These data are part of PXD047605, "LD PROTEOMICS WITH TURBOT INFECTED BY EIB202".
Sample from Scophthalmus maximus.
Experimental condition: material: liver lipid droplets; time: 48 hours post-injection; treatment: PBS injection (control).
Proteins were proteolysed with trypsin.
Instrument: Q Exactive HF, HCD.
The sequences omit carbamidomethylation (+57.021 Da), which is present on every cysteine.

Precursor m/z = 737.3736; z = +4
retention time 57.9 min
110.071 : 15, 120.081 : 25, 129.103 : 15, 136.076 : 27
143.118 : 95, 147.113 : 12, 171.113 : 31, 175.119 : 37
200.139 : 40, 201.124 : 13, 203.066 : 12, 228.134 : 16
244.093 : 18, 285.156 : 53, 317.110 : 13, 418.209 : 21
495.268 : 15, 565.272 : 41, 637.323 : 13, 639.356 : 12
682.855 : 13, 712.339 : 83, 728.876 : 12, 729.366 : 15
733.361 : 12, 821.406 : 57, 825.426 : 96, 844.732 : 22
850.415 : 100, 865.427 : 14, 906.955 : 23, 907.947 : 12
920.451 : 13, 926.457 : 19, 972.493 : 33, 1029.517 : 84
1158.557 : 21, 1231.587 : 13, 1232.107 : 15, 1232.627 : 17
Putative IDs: {"GINISPDNSHVYVADLFDHNVHVLDR": 0.90}
Formula: C130H196N38O41 | Precursor mass error: +7.9 ppm | Matched intensity: 61% | Specificity: one end was not made by the enzyme | Residues whose order the peaks leave open: G1-I2, P6-V11, V13-D15, L16-D18, H19-V21, H22-D25
Assigned peaks:
  850.415 y_22³⁺
  825.426 y_14²⁺
  143.118 a_2
  821.406 y_21³⁺
  285.156 b_3
  200.139 internal IN-CO
  175.119 y_1
  972.493 y_8-NH3
  171.113 b_2
  136.076 imm(Y)
  120.081 imm(F)
  906.955 y_15²⁺
  228.134 internal IN
  110.071 imm(H)
  495.268 y_8²⁺
  201.124 internal IS
  317.110 internal DNS
  682.855 y_11²⁺
  1231.587 y_21²⁺
  639.356 y_5